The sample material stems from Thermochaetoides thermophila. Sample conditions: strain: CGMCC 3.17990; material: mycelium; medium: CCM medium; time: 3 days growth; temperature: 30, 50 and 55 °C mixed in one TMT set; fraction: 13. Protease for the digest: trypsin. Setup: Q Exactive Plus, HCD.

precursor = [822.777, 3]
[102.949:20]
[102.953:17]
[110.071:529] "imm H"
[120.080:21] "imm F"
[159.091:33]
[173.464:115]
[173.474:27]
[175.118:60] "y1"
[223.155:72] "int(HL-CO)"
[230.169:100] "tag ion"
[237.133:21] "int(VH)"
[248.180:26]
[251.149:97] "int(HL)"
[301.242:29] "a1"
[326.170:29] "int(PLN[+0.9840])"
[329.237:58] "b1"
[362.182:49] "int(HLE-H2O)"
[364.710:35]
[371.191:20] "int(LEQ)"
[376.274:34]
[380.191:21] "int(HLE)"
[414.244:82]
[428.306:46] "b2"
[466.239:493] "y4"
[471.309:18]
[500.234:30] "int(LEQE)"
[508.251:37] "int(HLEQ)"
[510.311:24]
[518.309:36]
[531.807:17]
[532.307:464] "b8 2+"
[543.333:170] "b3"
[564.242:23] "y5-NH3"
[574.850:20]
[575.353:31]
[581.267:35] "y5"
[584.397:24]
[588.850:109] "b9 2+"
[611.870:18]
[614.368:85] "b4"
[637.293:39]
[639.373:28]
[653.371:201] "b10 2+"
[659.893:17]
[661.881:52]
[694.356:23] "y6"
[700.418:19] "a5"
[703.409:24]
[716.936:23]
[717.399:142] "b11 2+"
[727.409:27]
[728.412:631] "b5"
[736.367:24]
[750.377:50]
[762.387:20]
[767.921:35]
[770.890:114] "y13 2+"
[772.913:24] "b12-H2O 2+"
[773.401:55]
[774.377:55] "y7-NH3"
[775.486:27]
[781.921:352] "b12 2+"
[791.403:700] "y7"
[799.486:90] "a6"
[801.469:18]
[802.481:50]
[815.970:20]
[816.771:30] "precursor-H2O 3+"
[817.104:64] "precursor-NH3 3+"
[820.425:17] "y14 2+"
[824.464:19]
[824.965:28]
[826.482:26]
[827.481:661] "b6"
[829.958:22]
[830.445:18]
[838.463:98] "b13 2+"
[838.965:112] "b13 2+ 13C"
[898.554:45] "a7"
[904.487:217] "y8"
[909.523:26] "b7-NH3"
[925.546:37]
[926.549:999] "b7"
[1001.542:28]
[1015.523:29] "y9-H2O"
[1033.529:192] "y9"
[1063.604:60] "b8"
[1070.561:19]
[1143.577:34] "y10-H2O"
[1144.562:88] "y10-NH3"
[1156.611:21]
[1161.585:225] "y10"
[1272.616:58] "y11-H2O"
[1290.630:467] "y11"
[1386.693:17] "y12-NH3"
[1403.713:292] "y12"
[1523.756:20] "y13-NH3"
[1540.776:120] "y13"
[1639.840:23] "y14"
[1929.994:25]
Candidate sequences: {"[+229.1629]-VVDANVVHLEQEIPLN[+0.9840]GSFR": "confident, 99%"}
Modifications: a TMT 6/10/11-plex tag on the N-terminus and deamidation on N16
Chemical formula: C107[13C]4H177N28[15N]O34
Monoisotopic mass: 2465.3117 Da
Backbone bonds with an ion: 17 of 19
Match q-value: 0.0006
Organism: Chaetomium thermophilum
Order not fixed by the main ion series: G17-F19